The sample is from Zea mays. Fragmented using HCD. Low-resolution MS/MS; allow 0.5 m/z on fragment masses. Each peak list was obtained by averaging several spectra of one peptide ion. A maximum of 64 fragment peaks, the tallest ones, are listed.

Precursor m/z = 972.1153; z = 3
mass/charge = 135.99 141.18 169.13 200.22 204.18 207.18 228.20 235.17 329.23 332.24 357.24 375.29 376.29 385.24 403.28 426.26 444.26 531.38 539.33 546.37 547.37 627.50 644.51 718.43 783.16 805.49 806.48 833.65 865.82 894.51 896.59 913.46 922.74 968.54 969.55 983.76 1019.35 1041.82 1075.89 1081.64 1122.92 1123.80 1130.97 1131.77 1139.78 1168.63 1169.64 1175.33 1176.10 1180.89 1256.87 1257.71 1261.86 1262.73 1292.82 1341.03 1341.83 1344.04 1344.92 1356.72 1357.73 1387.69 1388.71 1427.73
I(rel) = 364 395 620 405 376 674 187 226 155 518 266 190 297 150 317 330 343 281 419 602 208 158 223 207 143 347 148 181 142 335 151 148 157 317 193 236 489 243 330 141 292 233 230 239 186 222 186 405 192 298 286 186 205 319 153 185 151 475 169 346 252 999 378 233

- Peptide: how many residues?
  Its length is 29 residues.

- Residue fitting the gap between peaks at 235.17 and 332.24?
  Peak-to-peak difference 97.07; matches proline (P), residue mass 97.05.

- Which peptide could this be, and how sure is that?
  SFPAYAQLANGETHAGMSLYSGDGLGDGK 99%

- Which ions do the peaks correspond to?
  imm. Y: 135.99
y2: 204.18
a2: 207.18
b2: 235.17
b3: 332.24
a4: 375.29
y4: 376.29
b4-H2O: 385.24
b4: 403.28
y6: 546.37
y6 iso1: 547.37
y8: 718.43
y16++: 783.16
y9: 805.49
y9 iso1: 806.48
y17++: 833.65
y27+++: 894.51
y10: 968.54
y10 iso1: 969.55
y20++: 983.76
y21++: 1019.35
y22++: 1075.89
y11: 1081.64
y23++: 1139.78
y12: 1168.63
y12 iso1: 1169.64
y24++: 1175.33
y25++: 1256.87
y27++: 1341.03
y14: 1356.72
y14 iso1: 1357.73
y15: 1427.73

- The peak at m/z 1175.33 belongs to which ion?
  The annotation at m/z 1175.33 is y24++, which stands for the last 24 residues (AQLANGETHAGMSLYSGDGLGDGK), charge 2+.

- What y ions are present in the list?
  y2, y4, y6, y8, y9, y10, y11, y12, y14, y15, y16, y17, y20, y21, y22, y23, y24, y25 and y27.

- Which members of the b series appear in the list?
  b2, b3 and b4.